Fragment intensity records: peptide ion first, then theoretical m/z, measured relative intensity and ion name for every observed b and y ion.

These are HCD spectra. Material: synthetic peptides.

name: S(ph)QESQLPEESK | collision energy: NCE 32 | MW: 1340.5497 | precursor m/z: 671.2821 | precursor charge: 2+
Mass               Relative intensity annotation
147.1128           4                  y1
234.1448           16                 y2
296.0642           6                  b2
363.1874           8                  y3
425.1068           5                  b3
492.2300           5                  y4
589.2828           100                y5
702.3668           27                 y6
830.4254           8                  y7
917.4575           47                 y8
1046.5000          17                 y9
END

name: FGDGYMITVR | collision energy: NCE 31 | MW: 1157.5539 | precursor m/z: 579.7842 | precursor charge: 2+
Mass               Relative intensity annotation
175.1190           16                 y1
205.0972           34                 b2
274.1874           7                  y2
320.1241           21                 b3
375.2350           37                 y3
377.1456           8                  b4
488.3191           48                 y4
540.2089           4                  b5
619.3596           100                y5
671.2494           2                  b6
782.4229           30                 y6
839.4444           64                 y7
954.4713           58                 y8
1011.4928          80                 y9
END

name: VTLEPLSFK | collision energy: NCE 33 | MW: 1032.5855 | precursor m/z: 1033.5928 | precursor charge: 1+
Mass               Relative intensity annotation
147.1128           8                  y1
201.1234           9                  b2
294.1812           12                 y2
314.2074           2                  b3
381.2133           39                 y3
443.2500           9                  b4
494.2973           8                  y4
540.3028           5                  b5
591.3501           100                y5
653.3868           3                  b6
720.3926           6                  y6
740.4189           3                  b7
833.4767           5                  y7
934.5244           3                  y8
END

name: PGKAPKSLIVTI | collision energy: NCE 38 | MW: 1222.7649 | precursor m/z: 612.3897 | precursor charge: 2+
Mass               Relative intensity annotation
132.1019           32                 y1
155.0815           13                 b2
233.1496           100                y2
283.1765           38                 b3
290.1843           4                  b6^2
332.2180           4                  y3
333.7003           6                  b7^2
354.2136           64                 b4
390.2423           35                 b8^2
446.7844           28                 b9^2
451.2664           2                  b5
496.3186           7                  b10^2
579.3613           12                 b6
666.3933           9                  b7
779.4774           33                 b8
870.5659           3                  y8
892.5615           37                 b9
991.6299           20                 b10
1092.6776          3                  b11
1126.7194          1                  y11
END

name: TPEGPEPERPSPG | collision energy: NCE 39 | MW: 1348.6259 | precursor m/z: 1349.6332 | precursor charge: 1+
Mass               Relative intensity annotation
173.0921           54                 y2
199.1077           26                 b2
260.1241           9                  y3
328.1503           6                  b3
357.1768           24                 y4
385.1718           10                 b4
482.2245           7                  b5
513.2780           42                 y5
611.2672           14                 b6
739.3734           100                y7
965.4687           22                 y9
993.4636           14                 b9
1022.4902          100                y10
1151.5327          9                  y11
1248.5854          17                 y12
END

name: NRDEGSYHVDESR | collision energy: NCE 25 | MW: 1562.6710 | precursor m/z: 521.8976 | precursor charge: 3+
Mass               Relative intensity annotation
175.1190           2                  y1
262.1510           41                 y2
271.1513           2                  b2
371.6776           47                 y6^2
386.1783           8                  b3
391.1936           12                 y3
453.2092           8                  y7^2
480.2019           100                b8^2
496.7253           3                  y8^2
506.2205           59                 y4
515.2208           8                  b4
525.2360           13                 y9^2
529.7361           39                 b9^2
572.2423           2                  b5
587.2496           23                 b10^2
589.7573           10                 y10^2
605.2889           76                 y5
647.2708           5                  y11^2
651.7709           56                 b11^2
659.2744           12                 b6
695.2869           3                  b12^2
742.3478           14                 y6
822.3376           50                 b7
959.3966           2                  b8
END

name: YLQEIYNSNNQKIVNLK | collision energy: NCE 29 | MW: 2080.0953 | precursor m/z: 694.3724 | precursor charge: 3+
Mass               Relative intensity annotation
147.1128           44                 y1
260.1969           16                 y2
277.1547           39                 b2
374.2398           25                 y3
405.2133           18                 b3
473.3082           24                 y4
534.2559           20                 b4
535.8195           6                  y9^2
579.3355           18                 y10^2
586.3923           13                 y5
636.3569           41                 y11^2
647.3399           5                  b5
714.4872           11                 y6
717.8886           100                y12^2
774.4307           51                 y13^2
838.9520           55                 y14^2
902.9813           51                 y15^2
959.5233           10                 y16^2
1070.6317          8                  y9
1157.6637          8                  y10
1271.7067          10                 y11
END

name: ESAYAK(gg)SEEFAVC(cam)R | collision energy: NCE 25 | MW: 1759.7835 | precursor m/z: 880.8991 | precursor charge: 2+
Mass               Relative intensity annotation
288.1190           19                 b3
335.1496           32                 y2
434.2180           11                 y3
451.1823           11                 b4
522.2195           10                 b5
620.2930           11                 y9^2
652.3235           19                 y5
655.8115           12                 y10^2
737.3432           38                 y11^2
764.3574           30                 b6
772.8618           20                 y12^2
781.3661           18                 y6
910.4088           14                 y7
997.4407           100                y8
1239.5786          38                 y9
1310.6157          37                 y10
END

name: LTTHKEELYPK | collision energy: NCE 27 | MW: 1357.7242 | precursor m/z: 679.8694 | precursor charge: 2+
Mass               Relative intensity annotation
147.1128           6                  y1
215.1390           4                  b2
244.1656           100                y2
407.2289           13                 y3
453.2456           9                  b4
476.7585           1                  b8^2
520.3130           8                  y4
522.2797           26                 y8^2
558.2902           4                  b9^2
572.8035           44                 y9^2
581.3406           9                  b5
606.8166           4                  b10^2
623.3273           20                 y10^2
649.3555           7                  y5
710.3832           4                  b6
778.3981           13                 y6
839.4258           8                  b7
906.4931           18                 y7
952.5098           14                 b8
1043.5520          7                  y8
1115.5731          63                 b9
1144.5997          8                  y9
END

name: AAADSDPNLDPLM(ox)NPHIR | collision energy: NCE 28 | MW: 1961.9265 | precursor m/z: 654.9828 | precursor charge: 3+
Mass               Relative intensity annotation
143.0815           38                 b2
175.1190           8                  y1
214.1186           11                 b3
288.2030           3                  y2
329.1456           8                  b4
392.2001           2                  y6^2
416.1776           3                  b5
425.2619           1                  y3
497.2686           32                 y8^2
522.3147           16                 y4
531.2045           12                 b6
554.7820           9                  y9^2
611.3240           5                  y10^2
636.3576           11                 y5
668.3455           6                  y11^2
716.8719           100                y12^2
742.3002           3                  b8
774.3854           10                 y13^2
783.3930           9                  y6
817.9014           17                 y14^2
855.3843           2                  b9
875.4149           20                 y15^2
896.4771           3                  y7
910.9334           29                 y16^2
946.4520           1                  y17^2
970.4113           3                  b10
993.5298           57                 y8
1108.5568          17                 y9
1221.6409          6                  y10
1335.6838          1                  y11
1432.7366          2                  y12
END

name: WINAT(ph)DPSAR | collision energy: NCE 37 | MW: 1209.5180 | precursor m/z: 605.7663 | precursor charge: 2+
Mass               Relative intensity annotation
175.1190           9                  y1
246.1561           2                  y2
300.1707           5                  b2
333.1881           2                  y3
414.2136           5                  b3
430.2408           100                y4
545.2678           5                  y5
911.3619           2                  y8
END